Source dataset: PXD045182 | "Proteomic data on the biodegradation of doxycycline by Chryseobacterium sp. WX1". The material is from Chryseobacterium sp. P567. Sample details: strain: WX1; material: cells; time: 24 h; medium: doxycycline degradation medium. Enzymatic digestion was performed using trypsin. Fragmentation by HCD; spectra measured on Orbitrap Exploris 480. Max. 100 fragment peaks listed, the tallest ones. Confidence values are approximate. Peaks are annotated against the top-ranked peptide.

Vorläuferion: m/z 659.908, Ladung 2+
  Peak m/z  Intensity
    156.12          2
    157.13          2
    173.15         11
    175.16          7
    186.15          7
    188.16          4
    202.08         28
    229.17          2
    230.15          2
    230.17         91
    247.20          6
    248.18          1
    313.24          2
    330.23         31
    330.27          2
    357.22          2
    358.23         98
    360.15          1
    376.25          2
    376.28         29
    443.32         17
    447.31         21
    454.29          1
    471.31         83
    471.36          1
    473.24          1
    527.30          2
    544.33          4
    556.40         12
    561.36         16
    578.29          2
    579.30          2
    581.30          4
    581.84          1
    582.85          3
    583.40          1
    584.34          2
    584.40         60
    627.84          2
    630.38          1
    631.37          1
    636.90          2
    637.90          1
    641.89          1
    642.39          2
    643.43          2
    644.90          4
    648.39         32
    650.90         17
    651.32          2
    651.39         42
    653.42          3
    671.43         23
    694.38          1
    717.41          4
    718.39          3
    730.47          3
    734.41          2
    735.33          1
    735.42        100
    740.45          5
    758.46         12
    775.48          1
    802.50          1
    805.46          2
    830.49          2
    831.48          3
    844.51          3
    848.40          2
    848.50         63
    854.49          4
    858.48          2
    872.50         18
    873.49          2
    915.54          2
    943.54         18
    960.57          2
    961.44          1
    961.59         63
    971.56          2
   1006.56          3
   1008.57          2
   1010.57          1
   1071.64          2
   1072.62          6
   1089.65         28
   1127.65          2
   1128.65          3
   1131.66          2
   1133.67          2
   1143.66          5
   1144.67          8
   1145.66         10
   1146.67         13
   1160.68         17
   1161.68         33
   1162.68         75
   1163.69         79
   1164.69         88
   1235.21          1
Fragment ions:
y1 376.28
y2 447.31
y3 561.36
y4 648.39
y5 735.42
y6 848.50
y7 961.59
b1 358.23
b2 471.31
b3 584.40
b4 671.43
b5 758.46
b6 872.50
b7 943.54
y3-NH3 544.33
y4-H2O 630.38
y4-NH3 631.37
y5-H2O 717.41
y5-NH3 718.39
y6-H2O 830.49
y6-NH3 831.48
b2-NH3 454.29
b4-H2O 653.42
b5-H2O 740.45
b6-H2O 854.49
a1 330.23
a2 443.32
a3 556.40
a4 643.43
a5 730.47
a6 844.51
a7 915.54
prec-H2O 2+ 650.90
prec-NH3 2+ 651.39
int. SSNA 360.15
intact tag 230.17
Peptide call: (+229.16)-QLISSNAK(+229.16)
Probability: 99%
Other candidates: -
Formula: C52[13C]8H105N13[15N]2O17 | Matched intensity: 63% | Cleavages seen: 7 of 7 | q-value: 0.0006 | Measured neutral mass: 1317.801 Da | Stretches of unproven order: none